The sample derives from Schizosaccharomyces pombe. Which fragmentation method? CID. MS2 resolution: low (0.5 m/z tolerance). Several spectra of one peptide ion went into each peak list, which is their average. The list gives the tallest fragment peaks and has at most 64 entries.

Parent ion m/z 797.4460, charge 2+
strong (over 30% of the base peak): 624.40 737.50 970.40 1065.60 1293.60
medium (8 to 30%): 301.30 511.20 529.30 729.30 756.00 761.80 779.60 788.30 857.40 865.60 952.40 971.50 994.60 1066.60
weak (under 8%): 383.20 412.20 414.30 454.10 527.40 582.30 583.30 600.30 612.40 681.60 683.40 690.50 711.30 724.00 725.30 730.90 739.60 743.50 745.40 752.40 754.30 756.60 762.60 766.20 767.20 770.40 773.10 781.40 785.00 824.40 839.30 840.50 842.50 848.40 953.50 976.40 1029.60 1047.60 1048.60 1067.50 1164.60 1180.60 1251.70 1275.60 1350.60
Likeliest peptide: DVQSVAEQLPILGPK [99%]
Monoisotopic mass: 1592.8774 Da
Intensity explained: 75%
Cleavages seen: 12 of 14
From protein: Tryptophan synthase (trp2, O13831)
Protein positions: 676-690
Labelled peaks: 301.30 y3, 412.20 b4-18, 414.30 y4, 511.20 b5-18, 527.40 y5, 529.30 b5, 582.30 b6-18, 600.30 b6, 624.40 y6, 690.50 y13(2+), 711.30 b7-18, 729.30 b7, 737.50 y7, 788.30 precursor-18(2+), 839.30 b8-18, 857.40 b8, 865.60 y8, 952.40 b9-18, 970.40 b9, 971.50 b9+i, 994.60 y9, 1047.60 y10-18, 1048.60 y10-17, 1065.60 y10, 1066.60 y10+i, 1067.50 b10, 1164.60 y11, 1180.60 b11, 1251.70 y12, 1275.60 b12-18, 1293.60 b12, 1350.60 b13